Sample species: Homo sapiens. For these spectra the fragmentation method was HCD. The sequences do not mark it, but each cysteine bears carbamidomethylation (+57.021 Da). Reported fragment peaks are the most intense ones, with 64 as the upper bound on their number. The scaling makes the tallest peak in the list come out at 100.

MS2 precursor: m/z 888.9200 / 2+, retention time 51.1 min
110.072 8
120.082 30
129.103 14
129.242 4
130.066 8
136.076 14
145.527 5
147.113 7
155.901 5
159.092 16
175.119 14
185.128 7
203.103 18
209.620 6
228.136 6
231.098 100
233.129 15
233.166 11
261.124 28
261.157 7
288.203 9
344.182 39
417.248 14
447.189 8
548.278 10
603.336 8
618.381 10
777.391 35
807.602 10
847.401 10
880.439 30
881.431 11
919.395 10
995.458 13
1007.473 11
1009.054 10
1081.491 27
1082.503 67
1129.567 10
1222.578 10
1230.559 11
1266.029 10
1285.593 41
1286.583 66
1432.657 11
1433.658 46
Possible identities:
1. TEIFGFSN[Deamidated]NYWELR - 0.90
2. TEIFGFSNN[Deamidated]YWELR - 0.05
The fragments leave the site open.
Chemical formula: C83H113N19O25
Monoisotopic mass: 1775.8155 Da
Share of listed intensity explained: 58%
Bond coverage: 11 of 13
Protein: Sister chromatid cohesion protein DCC1 (DSCC1, Q9BVC3)
Protein positions: 116-129
Protein's organism: Homo sapiens
Observed mass: 1775.825 Da
Assignments (first sequence): 175.119 y1 | 288.203 y2 | 417.248 y3 | 603.336 y4 | 880.439 y6 | 995.458 y7 | 1082.503 y8 | 1286.583 y10 | 1433.658 y11 | 231.098 b2 | 344.182 b3 | 548.278 b5 | 203.103 a2 | 120.082 imm. F | 136.076 imm. Y | 159.092 imm. W